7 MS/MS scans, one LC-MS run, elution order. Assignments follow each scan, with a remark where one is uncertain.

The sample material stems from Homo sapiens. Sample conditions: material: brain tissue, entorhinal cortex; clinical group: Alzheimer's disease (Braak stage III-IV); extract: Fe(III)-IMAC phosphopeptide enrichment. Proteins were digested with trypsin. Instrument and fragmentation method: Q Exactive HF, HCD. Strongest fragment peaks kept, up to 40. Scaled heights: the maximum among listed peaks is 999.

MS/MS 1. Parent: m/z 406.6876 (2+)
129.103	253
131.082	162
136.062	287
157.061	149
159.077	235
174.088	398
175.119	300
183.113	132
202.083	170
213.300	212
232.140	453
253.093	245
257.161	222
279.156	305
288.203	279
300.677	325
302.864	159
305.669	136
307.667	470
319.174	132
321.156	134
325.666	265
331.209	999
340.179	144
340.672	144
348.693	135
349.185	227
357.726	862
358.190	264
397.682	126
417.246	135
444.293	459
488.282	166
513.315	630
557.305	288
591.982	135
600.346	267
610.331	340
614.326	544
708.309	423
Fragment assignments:
  175.119 y1+
  232.140 y2+
  331.209 y3+
  444.293 y4+
  202.083 b2+
  513.315 y5-H3PO4+
  257.161 y5-H3PO4++
  600.346 y6-H3PO4+
  300.677 y6-H3PO4++
  174.088 a2+
  397.682 precursor-H2O++
Peptide candidates:
1) NSS[+79.9663]IVGR [98%]
Precursor mass error: +2.1 ppm
Explained intensity: 37%
Bond coverage: 5 of 6
Precursor neutral mass: 811.361 Da

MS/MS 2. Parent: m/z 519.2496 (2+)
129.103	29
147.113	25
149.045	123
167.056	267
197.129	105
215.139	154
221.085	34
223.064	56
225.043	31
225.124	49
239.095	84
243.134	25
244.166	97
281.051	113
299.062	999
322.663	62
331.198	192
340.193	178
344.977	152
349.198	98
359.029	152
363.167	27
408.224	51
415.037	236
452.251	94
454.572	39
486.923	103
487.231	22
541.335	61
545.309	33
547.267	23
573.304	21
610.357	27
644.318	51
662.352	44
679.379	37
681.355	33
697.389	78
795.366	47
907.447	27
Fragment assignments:
  147.113 y1+
  244.166 y2+
  331.198 y3+
  541.335 y5+
  795.366 y7+
  243.134 b2+
  129.103 y1-H2O+
  610.357 y6-H3PO4+
  697.389 y7-H3PO4+
  349.198 y7-H3PO4++
  225.124 b2-H2O+
  215.139 a2+
Peptide candidates:
1) ELSS[+79.9663]PISPK [90%]
2) ELS[+79.9663]SPISPK [5%]
The site of the modification is ambiguous.
Precursor mass error: +0.4 ppm
Explained intensity: 22%
Bond coverage: 5 of 8
Precursor neutral mass: 1036.485 Da

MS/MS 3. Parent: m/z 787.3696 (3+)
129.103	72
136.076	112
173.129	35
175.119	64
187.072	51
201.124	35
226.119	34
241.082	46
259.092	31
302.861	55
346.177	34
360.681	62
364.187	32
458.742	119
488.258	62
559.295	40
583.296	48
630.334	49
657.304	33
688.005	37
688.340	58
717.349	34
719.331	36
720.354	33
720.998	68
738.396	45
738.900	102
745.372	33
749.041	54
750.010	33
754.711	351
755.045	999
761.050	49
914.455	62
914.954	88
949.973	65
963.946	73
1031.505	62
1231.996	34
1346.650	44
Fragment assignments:
  175.119 y1+
  583.296 y5+
  720.354 y6+
  360.681 y6++
  458.742 y8++
  201.124 b2+
  364.187 b3+
  914.455 y18-H3PO4++
  949.973 y19-H3PO4++
  1031.505 y20-H3PO4++
  346.177 b3-H2O+
  688.340 b7-NH3+
  1346.650 b14-H3PO4+
  173.129 a2+
  754.711 precursor-H3PO4+++
  136.076 Imm-Y
  914.954 y18-H3PO4++ 13C
Peptide candidates:
1) LSYAGGRPPSYAGS[+79.9663]PVHHAAER [75%]
2) LSYAGGRPPS[+79.9663]YAGSPVHHAAER [15%]
The site of the modification is ambiguous.
Precursor neutral mass: 2359.087 Da

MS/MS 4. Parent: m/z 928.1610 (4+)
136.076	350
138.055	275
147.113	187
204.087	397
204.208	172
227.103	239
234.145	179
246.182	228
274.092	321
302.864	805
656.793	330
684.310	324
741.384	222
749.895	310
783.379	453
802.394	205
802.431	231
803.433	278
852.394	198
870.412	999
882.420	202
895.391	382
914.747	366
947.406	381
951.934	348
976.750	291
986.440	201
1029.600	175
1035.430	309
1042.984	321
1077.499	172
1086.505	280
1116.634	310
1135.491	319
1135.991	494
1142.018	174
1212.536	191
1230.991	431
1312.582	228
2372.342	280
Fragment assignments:
  147.113 y1+
  234.145 y2+
  895.391 y16++
  951.934 y17++
  1035.430 y18++
  1135.491 y20++
  947.406 y25+++
  684.310 b5+
  783.379 b6+
  870.412 b7+
  1312.582 b11+
  656.793 b11++
  986.440 y18-H3PO4++
  1042.984 y19-H3PO4++
  1086.505 y20-H3PO4++
  852.394 b7-H2O+
  227.103 int. PE
  1135.991 y20++ 13C
Peptide candidates:
1) DRWPEVSPEDTQSLS[+79.9663]LSEESPSKETSLDVS[+79.9663]SK [20%]
2) DRWPEVSPEDTQSLS[+79.9663]LSEES[+79.9663]PSKETSLDVSSK [15%]
3) DRWPEVSPEDTQSLS[+79.9663]LSEESPSKETS[+79.9663]LDVSSK [10%]
4) DRWPEVSPEDTQSLSLSEES[+79.9663]PSKETSLDVS[+79.9663]SK [5%]
5) anything else [50%]
The site of the modification is ambiguous.
Precursor neutral mass: 3708.615 Da

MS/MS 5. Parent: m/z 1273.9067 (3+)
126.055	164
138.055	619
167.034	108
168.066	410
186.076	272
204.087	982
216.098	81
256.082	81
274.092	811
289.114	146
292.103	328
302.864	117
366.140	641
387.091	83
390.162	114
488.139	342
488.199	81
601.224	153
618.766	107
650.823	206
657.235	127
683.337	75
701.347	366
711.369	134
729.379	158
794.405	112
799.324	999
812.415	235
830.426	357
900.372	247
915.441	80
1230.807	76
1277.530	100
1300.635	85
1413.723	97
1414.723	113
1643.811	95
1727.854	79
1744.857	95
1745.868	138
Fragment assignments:
  387.091 y3+
  488.139 y4+
  601.224 y5+
  799.324 y7+
  900.372 y8+
  729.379 b8+
  830.426 b9+
  1300.635 b14+
  1413.723 b15+
  1643.811 b17+
  1744.857 b18+
  289.114 y3-H3PO4+
  390.162 y4-H3PO4+
  701.347 y7-H3PO4+
  711.369 b8-H2O+
  812.415 b9-H2O+
  488.199 int. PTSSD
  1414.723 b15+ 13C
  1745.868 b18+ 13C
Peptide candidates:
1) SPAGTTTLTPSSQALTETPTSSDWQSTDATPTLTNS[+79.9663]S [70%]
2) SPAGTTTLTPSSQALTETPTSSDWQSTDATPTLTNSS[+79.9663] [15%]
The site of the modification is ambiguous.
Precursor neutral mass: 3818.698 Da

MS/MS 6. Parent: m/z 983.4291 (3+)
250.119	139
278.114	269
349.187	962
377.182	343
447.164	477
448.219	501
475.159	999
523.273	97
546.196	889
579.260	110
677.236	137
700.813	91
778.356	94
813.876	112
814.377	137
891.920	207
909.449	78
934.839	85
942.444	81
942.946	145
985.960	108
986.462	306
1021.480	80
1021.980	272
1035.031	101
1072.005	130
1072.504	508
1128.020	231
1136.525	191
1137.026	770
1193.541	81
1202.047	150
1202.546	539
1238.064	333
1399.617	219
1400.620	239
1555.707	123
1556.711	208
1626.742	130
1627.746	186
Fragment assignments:
  523.273 y5+
  1399.617 y13+
  1555.707 y15+
  778.356 y15++
  1626.742 y16+
  813.876 y16++
  891.920 y18++
  942.444 y19++
  985.960 y20++
  1021.480 y21++
  1072.005 y22++
  1136.525 y23++
  1202.047 y24++
  475.159 b4+
  546.196 b5+
  677.236 b6+
  1128.020 y23-NH3++
  1193.541 y24-NH3++
  278.114 b3-H3PO4+
  377.182 b4-H3PO4+
  448.219 b5-H3PO4+
  579.260 b6-H3PO4+
  447.164 a4+
  814.377 y16++ 13C
  942.946 y19++ 13C
  1400.620 y13+ 13C
  1556.711 y15+ 13C
  1627.746 y16+ 13C
Peptide candidates:
1) [-17.0265]-QS[+79.9663]PVAMETASTGVAGVSSAMDHTFSTTSK [90%]
Precursor mass error: +1.3 ppm
Explained intensity: 61%
Bond coverage: 12 of 28
Precursor neutral mass: 2947.265 Da

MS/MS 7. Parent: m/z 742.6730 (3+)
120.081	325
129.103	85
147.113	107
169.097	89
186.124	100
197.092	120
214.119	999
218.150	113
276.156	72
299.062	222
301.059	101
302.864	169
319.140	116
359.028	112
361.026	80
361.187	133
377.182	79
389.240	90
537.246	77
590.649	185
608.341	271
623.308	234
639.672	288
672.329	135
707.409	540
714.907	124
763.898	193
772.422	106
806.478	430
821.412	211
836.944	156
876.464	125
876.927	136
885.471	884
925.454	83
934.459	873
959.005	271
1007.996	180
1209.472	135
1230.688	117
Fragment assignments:
  147.113 y1+
  218.150 y2+
  608.341 y5+
  707.409 y6+
  806.478 y7+
  319.140 b3+
  537.246 b5+
  129.103 y1-H2O+
  1209.472 b11-H3PO4+
  377.182 int. VNY
  120.081 Imm-F
Peptide candidates:
1) FGNAFTEEDS[+79.9663]ELVVNYIAK [65%]
2) FGNAFT[+79.9663]EEDSELVVNYIAK [25%]
The site of the modification is ambiguous.
Precursor neutral mass: 2224.997 Da